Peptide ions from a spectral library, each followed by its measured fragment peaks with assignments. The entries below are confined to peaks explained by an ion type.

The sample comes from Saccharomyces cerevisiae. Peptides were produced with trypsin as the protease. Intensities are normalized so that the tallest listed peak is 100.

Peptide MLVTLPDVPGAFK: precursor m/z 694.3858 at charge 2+
104.0533 = 8.1 imm. M
120.0812 = 3.8 imm. F
129.1027 = 3.5 y1-H2O
147.1134 = 2.1 y1
173.1290 = 1.7 internal VT-CO
183.1137 = 4.2 internal VT-H2O
185.1654 = 1.9 internal LV-CO
187.1446 = 3.2 internal TL-CO
197.1296 = 1.6 internal VP
201.1243 = 7.9 internal VT
213.0880 = 4.2 internal PD
213.1599 = 2.4 internal LV
215.1402 = 4.0 internal TL
217.1378 = 59.3 a2
226.1195 = 3.3 internal PGA
245.1328 = 59.2 b2
294.1833 = 3.6 y2
296.1981 = 14.8 internal LVT-H2O
312.1573 = 6.7 internal PDV
314.2078 = 7.0 internal LVT
326.1746 = 1.4 internal LPD
344.2016 = 10.9 b3
373.1875 = 5.9 internal PGAF
415.7260 = 9.8 y8 2+
417.2545 = 1.5 a4
427.2383 = 17.9 b4-H2O
445.2500 = 9.5 b4
472.2626 = 2.3 y9 2+
519.2950 = 70.5 y5
530.3386 = 1.9 a5
537.2694 = 5.2 internal PDVPGA
540.3252 = 4.2 b5-H2O
558.3329 = 1.8 b5
618.3636 = 23.8 y6
733.3899 = 4.4 y7
812.4301 = 2.4 y8-H2O
830.4438 = 100.0 y8
943.5295 = 13.0 y9
1044.5765 = 24.3 y10
1143.6429 = 10.7 y11
How sure: 0.99

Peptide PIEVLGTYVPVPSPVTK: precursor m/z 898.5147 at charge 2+
129.1027 = 15.1 y1-H2O
136.0763 = 18.2 imm. Y
183.1501 = 74.6 a2
211.1451 = 52.0 b2
248.1619 = 14.1 y2
280.1667 = 8.5 internal PVT-H2O
298.1796 = 8.8 internal PVT
340.1884 = 100.0 b3
381.2164 = 14.6 internal PVPS
411.2650 = 16.4 a4
421.2087 = 8.4 internal GTYV
439.2573 = 65.6 b4
444.2876 = 30.6 y4
552.3427 = 13.8 b5
610.3586 = 9.3 y6-H2O
628.3719 = 82.6 y6
824.4925 = 61.2 y8
923.5594 = 13.0 y9
1244.7006 = 16.9 y12
How sure: 0.99

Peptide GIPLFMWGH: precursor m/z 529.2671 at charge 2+
104.0532 = 18.4 imm. M
110.0717 = 18.7 imm. H
120.0811 = 11.0 imm. F
143.1184 = 83.3 a2
156.0774 = 68.8 y1
159.0924 = 12.9 imm. W
171.1138 = 12.9 b2
183.1499 = 100.0 internal IP-CO
195.0891 = 3.8 y2-H2O
211.1449 = 51.3 internal IP
213.0992 = 48.1 y2
233.1671 = 2.0 internal LF-CO
261.1621 = 3.2 internal LF
268.1682 = 3.1 b3
358.2140 = 15.0 internal PLF
381.1685 = 2.7 y3-H2O
392.2026 = 2.4 internal LFM
399.1789 = 38.1 y3
444.2188 = 7.4 y7 2+
522.2203 = 2.6 internal FMWG
677.2890 = 40.8 y5
732.3580 = 2.5 internal PLFMWG
790.3747 = 12.6 y6
887.4291 = 3.1 y7
How sure: 0.99